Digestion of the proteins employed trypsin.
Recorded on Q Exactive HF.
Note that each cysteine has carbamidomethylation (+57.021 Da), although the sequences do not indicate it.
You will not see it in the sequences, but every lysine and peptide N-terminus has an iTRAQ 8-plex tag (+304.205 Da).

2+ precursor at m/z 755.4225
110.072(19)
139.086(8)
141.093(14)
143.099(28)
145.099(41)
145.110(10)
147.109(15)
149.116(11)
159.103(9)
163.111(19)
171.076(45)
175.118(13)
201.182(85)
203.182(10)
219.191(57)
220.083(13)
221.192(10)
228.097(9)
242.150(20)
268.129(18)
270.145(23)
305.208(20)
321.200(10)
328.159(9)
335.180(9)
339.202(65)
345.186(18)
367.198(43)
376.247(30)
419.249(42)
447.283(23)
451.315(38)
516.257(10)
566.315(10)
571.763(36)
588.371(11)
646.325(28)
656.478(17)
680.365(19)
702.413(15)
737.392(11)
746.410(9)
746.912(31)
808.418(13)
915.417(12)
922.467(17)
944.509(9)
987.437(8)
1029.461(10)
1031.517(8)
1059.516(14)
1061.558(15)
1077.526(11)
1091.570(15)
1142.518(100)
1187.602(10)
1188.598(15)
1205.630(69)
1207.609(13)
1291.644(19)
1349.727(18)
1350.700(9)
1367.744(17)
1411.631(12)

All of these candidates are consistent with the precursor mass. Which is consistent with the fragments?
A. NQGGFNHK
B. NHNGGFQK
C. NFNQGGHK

C, peptide NFNQGGHK. b and y ions matched in the spectrum: 8 for A, 4 for B and 11 for C.

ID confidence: almost certain
Annotation: {"b1": 419.249, "y1": 451.315, "p-NH3²⁺": 746.912, "tag ion": 305.208, "imm(H)": 110.072, "b3": 680.365, "b6": 922.467, "y4": 702.413, "y7": 1091.570, "b7": 1059.516, "b4": 808.418, "y2": 588.371, "b2": 566.315, "p-H2O²⁺": 746.410, "y6": 944.509, "a7": 1031.517}